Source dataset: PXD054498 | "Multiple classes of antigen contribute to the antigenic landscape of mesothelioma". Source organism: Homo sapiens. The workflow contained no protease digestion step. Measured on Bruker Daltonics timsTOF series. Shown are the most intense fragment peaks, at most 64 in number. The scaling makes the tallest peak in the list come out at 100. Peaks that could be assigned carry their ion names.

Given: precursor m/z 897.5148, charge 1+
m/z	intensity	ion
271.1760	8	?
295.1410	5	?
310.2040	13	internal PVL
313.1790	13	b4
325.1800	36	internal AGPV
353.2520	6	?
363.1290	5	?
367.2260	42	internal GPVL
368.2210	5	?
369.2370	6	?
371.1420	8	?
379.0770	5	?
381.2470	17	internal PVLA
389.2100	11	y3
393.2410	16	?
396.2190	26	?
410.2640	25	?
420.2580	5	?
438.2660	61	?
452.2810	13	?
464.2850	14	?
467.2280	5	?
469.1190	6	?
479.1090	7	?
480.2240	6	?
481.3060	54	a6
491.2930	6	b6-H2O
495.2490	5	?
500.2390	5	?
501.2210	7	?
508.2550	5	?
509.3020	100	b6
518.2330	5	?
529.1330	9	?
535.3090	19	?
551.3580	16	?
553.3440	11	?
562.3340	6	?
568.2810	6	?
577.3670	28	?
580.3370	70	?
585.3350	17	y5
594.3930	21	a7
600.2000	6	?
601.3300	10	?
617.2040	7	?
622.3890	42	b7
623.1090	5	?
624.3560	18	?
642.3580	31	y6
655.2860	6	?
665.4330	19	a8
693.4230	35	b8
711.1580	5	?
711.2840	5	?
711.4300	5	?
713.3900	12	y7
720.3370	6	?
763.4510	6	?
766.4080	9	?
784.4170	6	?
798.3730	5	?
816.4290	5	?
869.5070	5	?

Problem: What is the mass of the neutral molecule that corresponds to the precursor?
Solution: The neutral mass is 896.508 Da, from (m/z − 1.00728) × 1.

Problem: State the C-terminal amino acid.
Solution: Tryptophan, W.

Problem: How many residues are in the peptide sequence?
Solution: It contains 9 residues.

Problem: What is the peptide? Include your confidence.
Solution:
* AIAGPVLAW (0.99)

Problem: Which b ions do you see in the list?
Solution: b4, b6, b7 and b8.

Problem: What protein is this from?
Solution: Leucine-rich repeat-containing protein 25 (LRRC25, Q8N386), residues 180 to 188.

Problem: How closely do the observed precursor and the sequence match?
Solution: The m/z calculates to 897.5193, so the error is -5.0 ppm.